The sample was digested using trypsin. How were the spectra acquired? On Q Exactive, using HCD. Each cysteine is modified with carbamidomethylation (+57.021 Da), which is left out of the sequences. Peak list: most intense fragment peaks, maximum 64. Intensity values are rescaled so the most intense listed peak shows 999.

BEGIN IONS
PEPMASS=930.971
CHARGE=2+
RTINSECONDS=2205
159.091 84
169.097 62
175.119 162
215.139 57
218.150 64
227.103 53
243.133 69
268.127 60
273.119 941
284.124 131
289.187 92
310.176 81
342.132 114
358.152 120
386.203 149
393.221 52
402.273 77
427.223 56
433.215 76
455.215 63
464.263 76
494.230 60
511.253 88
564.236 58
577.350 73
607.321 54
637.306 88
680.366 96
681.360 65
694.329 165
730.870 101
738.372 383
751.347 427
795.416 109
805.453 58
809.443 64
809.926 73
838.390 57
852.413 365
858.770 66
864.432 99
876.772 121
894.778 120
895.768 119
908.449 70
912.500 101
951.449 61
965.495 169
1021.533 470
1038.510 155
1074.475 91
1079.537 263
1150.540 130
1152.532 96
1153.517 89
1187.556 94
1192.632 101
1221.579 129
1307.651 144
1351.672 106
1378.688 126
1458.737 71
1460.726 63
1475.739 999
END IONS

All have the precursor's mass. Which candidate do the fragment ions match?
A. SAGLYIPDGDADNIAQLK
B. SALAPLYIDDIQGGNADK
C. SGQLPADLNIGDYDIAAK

Best fit: C
In terms of matched b and y ions, the counts are 0 for A, 0 for B and 14 for C.

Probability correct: 99%
Fragment assignments: internal PA = 169.097 | y2 = 218.150 | b3 = 273.119 | internal PAD = 284.124 | y3 = 289.187 | b4 = 386.203 | y4 = 402.273 | internal PADLN = 511.253 | y6 = 680.366 | y14(2+) = 738.372 | y8 = 852.413 | y9 = 965.495 | y10 = 1079.537 | y11 = 1192.632 | y12 = 1307.651 | y13 = 1378.688 | y14 = 1475.739